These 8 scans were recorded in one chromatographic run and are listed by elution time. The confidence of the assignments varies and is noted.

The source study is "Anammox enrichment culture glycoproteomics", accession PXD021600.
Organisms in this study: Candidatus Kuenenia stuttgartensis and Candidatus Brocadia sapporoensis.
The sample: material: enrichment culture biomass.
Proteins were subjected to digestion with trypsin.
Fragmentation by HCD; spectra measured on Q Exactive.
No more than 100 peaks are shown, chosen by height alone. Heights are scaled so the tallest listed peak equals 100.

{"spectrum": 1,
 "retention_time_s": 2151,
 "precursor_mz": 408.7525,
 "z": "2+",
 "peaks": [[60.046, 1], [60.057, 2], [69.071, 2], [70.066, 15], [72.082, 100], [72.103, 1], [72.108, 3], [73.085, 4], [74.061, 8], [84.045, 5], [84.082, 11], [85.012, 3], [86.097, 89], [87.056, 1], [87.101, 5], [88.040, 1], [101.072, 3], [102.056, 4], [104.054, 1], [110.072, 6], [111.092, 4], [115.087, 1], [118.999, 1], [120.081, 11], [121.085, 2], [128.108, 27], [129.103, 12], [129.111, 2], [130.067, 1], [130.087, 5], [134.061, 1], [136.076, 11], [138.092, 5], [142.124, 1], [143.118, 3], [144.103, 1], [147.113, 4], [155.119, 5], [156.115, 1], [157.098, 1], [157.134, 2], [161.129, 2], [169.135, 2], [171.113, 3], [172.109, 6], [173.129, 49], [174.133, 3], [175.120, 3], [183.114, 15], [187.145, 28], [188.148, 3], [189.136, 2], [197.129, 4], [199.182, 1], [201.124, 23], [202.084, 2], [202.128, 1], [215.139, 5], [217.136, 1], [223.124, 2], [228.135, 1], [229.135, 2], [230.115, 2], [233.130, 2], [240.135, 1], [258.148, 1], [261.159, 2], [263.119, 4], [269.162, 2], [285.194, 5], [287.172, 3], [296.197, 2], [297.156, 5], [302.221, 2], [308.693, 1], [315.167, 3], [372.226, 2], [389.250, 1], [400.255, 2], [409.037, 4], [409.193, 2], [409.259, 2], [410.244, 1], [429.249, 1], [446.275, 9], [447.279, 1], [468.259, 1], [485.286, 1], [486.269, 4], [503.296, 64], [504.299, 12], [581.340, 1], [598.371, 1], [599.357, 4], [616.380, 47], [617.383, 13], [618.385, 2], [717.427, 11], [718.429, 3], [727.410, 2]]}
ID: VTLGGSIR[Methyl] (0.90)
Mass error: +4.8 ppm
Assignments:
m/z 60.05: S immonium
m/z 72.08: V immonium
m/z 73.09: V immonium+i
m/z 74.06: T immonium
m/z 86.10: L/I immonium
m/z 87.10: L/I immonium+i
m/z 143.12: internal LG-CO
m/z 171.11: internal LG
m/z 172.11: y1-NH3
m/z 173.13: a2
m/z 174.13: a2+i
m/z 183.11: b2-H2O
m/z 187.15: internal TL-CO
m/z 188.15: internal TL-CO+i
m/z 189.14: y1
m/z 197.13: internal TL-H2O
m/z 201.12: b2
m/z 202.08: internal GGS
m/z 202.13: b2+i
m/z 215.14: internal TL
m/z 228.14: internal LGG
m/z 240.14: internal GSI-H2O
m/z 258.15: internal GSI
m/z 285.19: y2-NH3
m/z 296.20: b3-H2O
m/z 302.22: y2
m/z 308.69: y6^2
m/z 315.17: internal LGGS
m/z 372.23: y3-NH3
m/z 389.25: y3
m/z 429.25: y4-NH3
m/z 446.28: y4
m/z 447.28: y4+i
m/z 485.29: y5-H2O
m/z 486.27: y5-NH3
m/z 503.30: y5
m/z 504.30: y5+i
m/z 598.37: y6-H2O
m/z 599.36: y6-NH3
m/z 616.38: y6
m/z 617.38: y6+i
m/z 618.39: y6+2i
m/z 717.43: y7
m/z 718.43: y7+i

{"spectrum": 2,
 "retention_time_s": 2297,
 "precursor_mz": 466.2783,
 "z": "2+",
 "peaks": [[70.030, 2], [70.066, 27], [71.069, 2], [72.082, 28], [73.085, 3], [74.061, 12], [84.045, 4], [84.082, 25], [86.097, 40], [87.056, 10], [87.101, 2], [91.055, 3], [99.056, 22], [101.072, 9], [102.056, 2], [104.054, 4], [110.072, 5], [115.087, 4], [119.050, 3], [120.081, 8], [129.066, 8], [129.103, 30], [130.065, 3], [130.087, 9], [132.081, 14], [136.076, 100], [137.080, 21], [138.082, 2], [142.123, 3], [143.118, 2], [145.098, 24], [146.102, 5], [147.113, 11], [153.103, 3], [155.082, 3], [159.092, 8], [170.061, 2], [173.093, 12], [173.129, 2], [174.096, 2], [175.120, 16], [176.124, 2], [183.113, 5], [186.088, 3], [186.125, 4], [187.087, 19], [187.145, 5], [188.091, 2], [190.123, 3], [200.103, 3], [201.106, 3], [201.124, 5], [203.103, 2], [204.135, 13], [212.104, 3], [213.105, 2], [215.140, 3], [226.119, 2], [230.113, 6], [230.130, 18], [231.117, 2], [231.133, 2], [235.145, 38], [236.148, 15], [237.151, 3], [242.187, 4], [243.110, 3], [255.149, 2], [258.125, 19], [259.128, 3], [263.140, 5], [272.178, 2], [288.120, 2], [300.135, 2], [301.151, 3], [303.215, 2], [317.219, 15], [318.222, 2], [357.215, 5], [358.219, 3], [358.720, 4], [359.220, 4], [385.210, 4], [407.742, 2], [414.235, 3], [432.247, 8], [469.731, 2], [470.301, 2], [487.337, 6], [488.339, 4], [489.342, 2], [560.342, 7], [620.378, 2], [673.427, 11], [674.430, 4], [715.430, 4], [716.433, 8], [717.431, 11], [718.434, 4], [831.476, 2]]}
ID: AWLKDLGK isolated at M+1 (0.99)
Assignments:
m/z 84.08: K-NH3 immonium
m/z 86.10: L/I immonium
m/z 87.10: L/I immonium+i
m/z 129.10: y1-H2O
m/z 130.09: y1-NH3
m/z 147.11: y1
m/z 159.09: W immonium
m/z 186.13: y2-H2O
m/z 204.14: y2
m/z 230.13: a2
m/z 231.13: a2+i
m/z 258.13: b2
m/z 259.13: b2+i
m/z 317.22: y3
m/z 318.22: y3+i
m/z 357.22: internal LKD
m/z 414.24: y4-H2O
m/z 432.25: y4
m/z 470.30: internal LKDL
m/z 560.34: y5
m/z 673.43: y6
m/z 674.43: y6+i

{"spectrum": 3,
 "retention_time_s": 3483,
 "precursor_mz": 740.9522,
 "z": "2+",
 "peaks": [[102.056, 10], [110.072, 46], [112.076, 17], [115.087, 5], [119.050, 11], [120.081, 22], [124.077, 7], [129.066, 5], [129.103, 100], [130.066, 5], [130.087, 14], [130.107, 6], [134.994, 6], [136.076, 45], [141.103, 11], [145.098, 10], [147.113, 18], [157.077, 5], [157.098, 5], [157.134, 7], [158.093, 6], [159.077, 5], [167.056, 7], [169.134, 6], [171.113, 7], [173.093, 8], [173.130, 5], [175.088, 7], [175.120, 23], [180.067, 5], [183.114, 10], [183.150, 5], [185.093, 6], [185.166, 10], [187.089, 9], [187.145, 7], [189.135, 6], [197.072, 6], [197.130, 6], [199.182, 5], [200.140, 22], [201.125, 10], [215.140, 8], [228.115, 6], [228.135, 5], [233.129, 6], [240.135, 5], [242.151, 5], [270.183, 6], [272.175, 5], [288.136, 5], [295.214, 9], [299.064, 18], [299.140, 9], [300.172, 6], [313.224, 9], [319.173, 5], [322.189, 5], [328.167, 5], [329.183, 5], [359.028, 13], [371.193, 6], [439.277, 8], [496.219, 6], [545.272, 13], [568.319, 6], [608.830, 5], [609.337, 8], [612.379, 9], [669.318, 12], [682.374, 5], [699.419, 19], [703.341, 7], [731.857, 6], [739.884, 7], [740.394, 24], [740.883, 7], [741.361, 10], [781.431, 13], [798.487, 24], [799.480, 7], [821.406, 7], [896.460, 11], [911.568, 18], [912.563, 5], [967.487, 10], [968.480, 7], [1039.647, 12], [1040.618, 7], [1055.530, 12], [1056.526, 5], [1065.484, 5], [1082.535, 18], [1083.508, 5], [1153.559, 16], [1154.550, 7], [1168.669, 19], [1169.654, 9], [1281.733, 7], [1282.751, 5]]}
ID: AKIEQLVSPIVNR[Methyl] (0.65)
Assignments:
m/z 102.06: E immonium
m/z 183.11: b2-NH3
m/z 189.14: y1
m/z 200.14: b2
m/z 295.21: b3-H2O
m/z 313.22: b3
m/z 612.38: y5
m/z 699.42: y6
m/z 798.49: y7
m/z 911.57: y8
m/z 1168.67: y10

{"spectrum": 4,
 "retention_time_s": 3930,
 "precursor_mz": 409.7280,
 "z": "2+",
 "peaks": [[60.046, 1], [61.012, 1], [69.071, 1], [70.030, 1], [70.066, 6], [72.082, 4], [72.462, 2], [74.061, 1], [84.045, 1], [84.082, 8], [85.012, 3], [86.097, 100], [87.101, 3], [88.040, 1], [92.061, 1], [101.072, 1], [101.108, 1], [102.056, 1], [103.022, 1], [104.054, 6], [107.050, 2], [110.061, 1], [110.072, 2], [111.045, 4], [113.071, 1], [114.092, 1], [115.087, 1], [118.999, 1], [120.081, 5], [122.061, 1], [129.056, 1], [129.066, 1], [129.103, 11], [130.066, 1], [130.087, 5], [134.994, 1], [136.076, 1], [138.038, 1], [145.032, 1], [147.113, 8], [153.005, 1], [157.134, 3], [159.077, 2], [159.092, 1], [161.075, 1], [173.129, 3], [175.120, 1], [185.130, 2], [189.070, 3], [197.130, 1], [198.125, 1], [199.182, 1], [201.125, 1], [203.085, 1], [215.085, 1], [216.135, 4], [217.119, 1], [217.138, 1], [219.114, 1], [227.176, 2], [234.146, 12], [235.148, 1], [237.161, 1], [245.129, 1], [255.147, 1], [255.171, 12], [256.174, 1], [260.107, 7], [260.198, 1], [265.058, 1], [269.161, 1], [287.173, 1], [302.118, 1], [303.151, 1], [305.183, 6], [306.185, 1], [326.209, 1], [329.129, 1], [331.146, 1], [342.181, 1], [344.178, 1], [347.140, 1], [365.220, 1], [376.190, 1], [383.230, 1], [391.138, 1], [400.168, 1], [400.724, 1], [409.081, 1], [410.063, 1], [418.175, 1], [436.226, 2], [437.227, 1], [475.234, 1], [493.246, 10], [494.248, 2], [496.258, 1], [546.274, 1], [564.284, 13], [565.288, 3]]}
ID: [Formyl]-ILAGMASK (0.85)
Mass error: +5.7 ppm | From protein: Nitrite oxidoreductase subunit A (narG, Q1PZD8)
Assignments:
m/z 60.05: S immonium
m/z 84.08: K-NH3 immonium
m/z 86.10: L/I immonium
m/z 87.10: L/I immonium+i
m/z 101.07: internal AG-CO
m/z 101.11: K immonium
m/z 104.05: M immonium
m/z 114.09: a1
m/z 129.07: internal AG
m/z 129.10: y1-H2O
m/z 130.09: y1-NH3
m/z 147.11: y1
m/z 157.13: internal LA-CO
m/z 159.08: internal AS
m/z 161.08: internal GM-CO
m/z 185.13: internal LA
m/z 189.07: internal GM
m/z 203.09: internal MA
m/z 216.14: y2-H2O
m/z 217.12: y2-NH3
m/z 217.14: y2-H2O+i
m/z 227.18: a2
m/z 234.15: y2
m/z 235.15: y2+i
m/z 237.16: b2-H2O
m/z 255.17: b2
m/z 256.17: b2+i
m/z 260.11: internal AGM
m/z 287.17: y3-H2O
m/z 305.18: y3
m/z 306.19: y3+i
m/z 326.21: b3
m/z 331.15: internal AGMA
m/z 347.14: internal GMAS
m/z 365.22: b4-H2O
m/z 383.23: b4
m/z 400.72: p-H2O^2
m/z 436.23: y4
m/z 437.23: y4+i
m/z 475.23: y5-H2O
m/z 493.25: y5
m/z 494.25: y5+i
m/z 496.26: b5-H2O
m/z 546.27: y6-H2O
m/z 564.28: y6
m/z 565.29: y6+i

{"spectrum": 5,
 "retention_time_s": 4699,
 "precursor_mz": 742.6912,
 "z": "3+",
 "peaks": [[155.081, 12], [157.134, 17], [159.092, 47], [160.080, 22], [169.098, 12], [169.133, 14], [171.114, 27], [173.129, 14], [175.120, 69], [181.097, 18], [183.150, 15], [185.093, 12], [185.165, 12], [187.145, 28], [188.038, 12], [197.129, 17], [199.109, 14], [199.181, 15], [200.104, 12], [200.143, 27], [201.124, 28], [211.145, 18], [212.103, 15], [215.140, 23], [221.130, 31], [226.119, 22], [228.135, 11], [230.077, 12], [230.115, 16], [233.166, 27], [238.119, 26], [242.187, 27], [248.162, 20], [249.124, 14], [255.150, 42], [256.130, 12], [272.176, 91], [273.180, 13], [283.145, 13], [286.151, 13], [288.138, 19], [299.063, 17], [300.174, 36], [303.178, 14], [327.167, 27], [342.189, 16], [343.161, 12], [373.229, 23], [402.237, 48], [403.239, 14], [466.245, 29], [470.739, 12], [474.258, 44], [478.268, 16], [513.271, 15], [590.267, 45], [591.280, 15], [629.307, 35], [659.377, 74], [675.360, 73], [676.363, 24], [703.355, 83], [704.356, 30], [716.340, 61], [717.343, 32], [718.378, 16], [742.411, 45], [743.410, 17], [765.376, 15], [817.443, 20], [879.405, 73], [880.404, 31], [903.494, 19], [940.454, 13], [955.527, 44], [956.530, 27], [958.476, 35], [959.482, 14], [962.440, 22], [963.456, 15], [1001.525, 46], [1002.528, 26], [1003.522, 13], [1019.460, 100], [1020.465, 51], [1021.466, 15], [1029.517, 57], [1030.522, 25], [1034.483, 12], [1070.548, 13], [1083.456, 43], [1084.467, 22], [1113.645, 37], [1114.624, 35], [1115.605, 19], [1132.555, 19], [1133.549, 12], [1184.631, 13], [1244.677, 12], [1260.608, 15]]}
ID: DRFGNIPTGAIGM[Oxidation]YSYYQR isolated at M+1 (0.99)
From protein: Glutamate synthase (NADPH) large chain (KsCSTR_11170, Q1PYI0)
Assignments:
m/z 175.12: y1
m/z 212.10: internal TGA-H2O
m/z 230.12: internal TGA
m/z 238.12: internal PTG-H2O
m/z 256.13: internal PTG
m/z 286.15: y2-NH3
m/z 303.18: y2
m/z 327.17: internal PTGA
m/z 466.25: y3
m/z 470.74: b9-H2O^2
m/z 590.27: b5
m/z 629.31: y4
m/z 675.36: a6
m/z 676.36: a6+i
m/z 703.36: b6
m/z 704.36: b6+i
m/z 716.34: y5
m/z 717.34: y5+i
m/z 879.41: y6
m/z 880.40: y6+i
m/z 958.48: b9
m/z 959.48: b9+i
m/z 962.44: y7-CH4SO
m/z 1001.53: a10
m/z 1002.53: a10+i
m/z 1019.46: y8-CH4SO
m/z 1020.47: y8-CH4SO+i
m/z 1021.47: y8-CH4SO+2i
m/z 1029.52: b10
m/z 1030.52: b10+i
m/z 1083.46: y8
m/z 1084.47: y8+i
m/z 1132.56: y9-CH4SO
m/z 1133.55: y9-CH4SO+i
m/z 1260.61: y11-CH4SO

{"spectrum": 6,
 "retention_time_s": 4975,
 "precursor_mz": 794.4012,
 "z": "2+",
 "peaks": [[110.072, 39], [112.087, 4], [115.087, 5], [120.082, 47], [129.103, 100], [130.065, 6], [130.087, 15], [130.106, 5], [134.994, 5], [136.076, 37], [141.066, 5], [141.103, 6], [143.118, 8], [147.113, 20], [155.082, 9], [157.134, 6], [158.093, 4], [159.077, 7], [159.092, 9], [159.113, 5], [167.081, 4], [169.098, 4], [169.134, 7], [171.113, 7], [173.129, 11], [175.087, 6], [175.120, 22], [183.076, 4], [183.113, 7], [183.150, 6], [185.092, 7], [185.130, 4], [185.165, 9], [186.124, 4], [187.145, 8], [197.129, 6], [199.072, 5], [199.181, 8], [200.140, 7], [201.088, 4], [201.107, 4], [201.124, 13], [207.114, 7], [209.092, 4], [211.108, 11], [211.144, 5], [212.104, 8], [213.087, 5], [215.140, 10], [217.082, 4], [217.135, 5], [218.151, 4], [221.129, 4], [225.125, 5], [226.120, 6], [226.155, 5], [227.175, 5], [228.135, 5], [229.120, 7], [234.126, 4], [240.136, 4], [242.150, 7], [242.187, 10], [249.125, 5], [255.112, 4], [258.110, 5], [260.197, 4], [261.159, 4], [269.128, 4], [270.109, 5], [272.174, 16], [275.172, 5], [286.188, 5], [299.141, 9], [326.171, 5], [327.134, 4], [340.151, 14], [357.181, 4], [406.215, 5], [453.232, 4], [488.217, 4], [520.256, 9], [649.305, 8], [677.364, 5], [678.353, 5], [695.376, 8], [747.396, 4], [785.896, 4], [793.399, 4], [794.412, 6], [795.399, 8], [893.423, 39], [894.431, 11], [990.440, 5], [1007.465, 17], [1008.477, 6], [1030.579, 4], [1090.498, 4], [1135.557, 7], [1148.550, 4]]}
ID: EVE[Dehydrated]LKNPFENMGAK (0.80); or E[Dehydrated]VELKNPFENMGAK (0.10)
The peaks do not settle the modification site.
Assignments, assuming the first:
m/z 120.08: F immonium
m/z 129.10: y1-H2O
m/z 130.09: y1-NH3
m/z 130.11: y1-H2O+i
m/z 147.11: y1
m/z 200.14: y2-H2O
m/z 201.12: a2
m/z 211.11: b2-H2O
m/z 218.15: y2
m/z 229.12: b2
m/z 275.17: y3
m/z 340.15: b3
m/z 406.22: y4
m/z 453.23: b4
m/z 488.22: internal NPFE
m/z 520.26: y5
m/z 649.31: y6
m/z 677.36: b6-H2O
m/z 678.35: b6-NH3
m/z 695.38: b6
m/z 785.90: p-NH3^2
m/z 893.42: y8
m/z 894.43: y8+i
m/z 990.44: y9-NH3
m/z 1007.47: y9
m/z 1008.48: y9+i
m/z 1135.56: y10

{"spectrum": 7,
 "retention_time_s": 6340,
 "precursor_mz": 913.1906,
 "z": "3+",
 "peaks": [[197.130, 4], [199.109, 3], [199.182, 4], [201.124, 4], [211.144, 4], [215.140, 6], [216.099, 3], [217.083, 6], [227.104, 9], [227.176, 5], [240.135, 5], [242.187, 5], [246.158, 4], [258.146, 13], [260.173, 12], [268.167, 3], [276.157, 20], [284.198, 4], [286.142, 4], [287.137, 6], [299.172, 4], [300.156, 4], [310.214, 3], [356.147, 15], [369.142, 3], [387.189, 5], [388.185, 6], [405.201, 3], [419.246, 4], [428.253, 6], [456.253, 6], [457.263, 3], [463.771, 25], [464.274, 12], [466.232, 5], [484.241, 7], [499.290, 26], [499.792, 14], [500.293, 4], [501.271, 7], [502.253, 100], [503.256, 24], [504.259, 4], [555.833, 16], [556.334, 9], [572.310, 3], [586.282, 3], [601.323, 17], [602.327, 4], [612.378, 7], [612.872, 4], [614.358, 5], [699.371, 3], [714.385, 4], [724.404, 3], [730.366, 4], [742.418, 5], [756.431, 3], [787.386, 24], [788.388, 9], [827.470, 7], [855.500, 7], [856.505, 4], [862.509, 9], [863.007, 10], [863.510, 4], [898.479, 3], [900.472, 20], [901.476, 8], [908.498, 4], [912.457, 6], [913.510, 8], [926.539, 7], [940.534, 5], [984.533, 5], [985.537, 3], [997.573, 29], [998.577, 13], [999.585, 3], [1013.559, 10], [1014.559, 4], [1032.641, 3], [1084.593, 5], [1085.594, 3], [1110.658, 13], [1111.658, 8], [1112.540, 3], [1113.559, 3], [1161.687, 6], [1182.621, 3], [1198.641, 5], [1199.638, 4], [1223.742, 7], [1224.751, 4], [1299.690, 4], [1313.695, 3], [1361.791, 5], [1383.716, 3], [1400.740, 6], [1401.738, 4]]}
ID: VALKN[Deamidated]GASIAALLLTTNAIIGEVPEEK isolated at M+1 (0.90)
From protein: Chaperonin GroEL (groEL, Q1PZK4)
Assignments:
m/z 197.13: internal VP
m/z 199.11: internal PE-CO
m/z 199.18: internal LL-CO
m/z 201.12: internal SI
m/z 215.14: internal LT
m/z 216.10: internal TN
m/z 227.10: internal PE
m/z 227.18: internal LL
m/z 242.19: internal LK
m/z 258.15: y2-H2O
m/z 276.16: y2
m/z 284.20: b3
m/z 286.14: internal GEV
m/z 287.14: internal TNA
m/z 299.17: internal NAI
m/z 300.16: internal IGE
m/z 356.15: internal PEE
m/z 387.19: y3-H2O
m/z 388.19: internal TTNA
m/z 405.20: y3
m/z 419.25: b9-H2O^2
m/z 428.25: b9^2
m/z 463.77: b10^2
m/z 464.27: b10^2+i
m/z 484.24: y4-H2O
m/z 499.29: b11^2
m/z 499.79: b11^2+i
m/z 500.29: b11^2+2i
m/z 502.25: y4
m/z 503.26: y4+i
m/z 504.26: y4+2i
m/z 555.83: b12^2
m/z 556.33: b12^2+i
m/z 601.32: y5
m/z 602.33: y5+i
m/z 612.38: b13^2
m/z 724.40: b8-H2O
m/z 730.37: y6
m/z 742.42: b8
m/z 787.39: y7
m/z 788.39: y7+i
m/z 855.50: b9
m/z 856.51: b9+i
m/z 862.51: b18^2
m/z 863.01: b18^2+i
m/z 863.51: b18^2+2i
m/z 900.47: y8
m/z 901.48: y8+i
m/z 926.54: b10
m/z 997.57: b11
m/z 998.58: b11+i
m/z 999.59: b11+2i
m/z 1013.56: y9
m/z 1014.56: y9+i
m/z 1084.59: y10
m/z 1085.59: y10+i
m/z 1110.66: b12
m/z 1111.66: b12+i
m/z 1198.64: y11
m/z 1199.64: y11+i
m/z 1223.74: b13
m/z 1224.75: b13+i
m/z 1299.69: y12
m/z 1383.72: y13-NH3
m/z 1400.74: y13
m/z 1401.74: y13+i

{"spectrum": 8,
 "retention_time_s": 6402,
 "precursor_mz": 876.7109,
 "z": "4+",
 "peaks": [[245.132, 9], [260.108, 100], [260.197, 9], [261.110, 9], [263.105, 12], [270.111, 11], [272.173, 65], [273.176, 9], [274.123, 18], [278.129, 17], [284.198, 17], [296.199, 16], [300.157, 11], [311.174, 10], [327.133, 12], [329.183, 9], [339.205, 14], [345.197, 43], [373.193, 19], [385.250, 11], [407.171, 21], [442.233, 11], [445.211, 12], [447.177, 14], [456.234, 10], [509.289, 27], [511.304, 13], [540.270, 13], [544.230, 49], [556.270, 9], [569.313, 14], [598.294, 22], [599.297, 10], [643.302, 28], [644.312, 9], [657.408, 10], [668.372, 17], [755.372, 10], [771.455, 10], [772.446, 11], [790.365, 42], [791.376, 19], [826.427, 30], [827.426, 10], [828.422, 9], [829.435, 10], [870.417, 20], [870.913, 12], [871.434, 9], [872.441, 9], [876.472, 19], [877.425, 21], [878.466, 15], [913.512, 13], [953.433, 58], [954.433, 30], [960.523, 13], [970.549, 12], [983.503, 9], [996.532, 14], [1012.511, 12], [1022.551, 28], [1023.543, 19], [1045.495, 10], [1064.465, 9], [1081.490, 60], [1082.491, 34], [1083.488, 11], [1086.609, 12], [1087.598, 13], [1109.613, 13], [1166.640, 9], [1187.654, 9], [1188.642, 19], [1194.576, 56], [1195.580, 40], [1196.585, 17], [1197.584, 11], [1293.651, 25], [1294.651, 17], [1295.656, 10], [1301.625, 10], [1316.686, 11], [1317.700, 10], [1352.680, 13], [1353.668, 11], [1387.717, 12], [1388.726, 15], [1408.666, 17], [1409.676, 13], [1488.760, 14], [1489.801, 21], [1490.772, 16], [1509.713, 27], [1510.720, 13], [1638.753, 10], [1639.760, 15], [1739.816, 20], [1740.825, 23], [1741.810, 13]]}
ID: VGCLPVVEDKNTLLGLITETDVLQYFVHECR (0.99)
Mass error: +8.7 ppm
Assignments:
m/z 260.11: b3
m/z 261.11: b3+i
m/z 274.12: internal GCL
m/z 278.13: y2
m/z 284.20: internal LLG
m/z 296.20: internal PVV
m/z 311.17: internal NTL-H2O
m/z 329.18: internal NTL
m/z 345.20: a4
m/z 373.19: b4
m/z 407.17: y3
m/z 447.18: internal TETD
m/z 540.27: internal PVVED
m/z 544.23: y4
m/z 569.31: b6
m/z 643.30: y5
m/z 668.37: b7
m/z 755.37: y12^2
m/z 790.37: y6
m/z 870.42: y14^2
m/z 870.91: y14^2+i
m/z 953.43: y7
m/z 954.43: y7+i
m/z 983.50: y16^2
m/z 1022.55: b10-H2O
m/z 1064.47: y8-NH3
m/z 1081.49: y8
m/z 1082.49: y8+i
m/z 1083.49: y8+2i
m/z 1194.58: y9
m/z 1195.58: y9+i
m/z 1196.59: y9+2i
m/z 1197.58: y9+3i
m/z 1293.65: y10
m/z 1294.65: y10+i
m/z 1295.66: y10+2i
m/z 1408.67: y11
m/z 1409.68: y11+i
m/z 1509.71: y12
m/z 1510.72: y12+i
m/z 1638.75: y13
m/z 1639.76: y13+i
m/z 1739.82: y14
m/z 1740.83: y14+i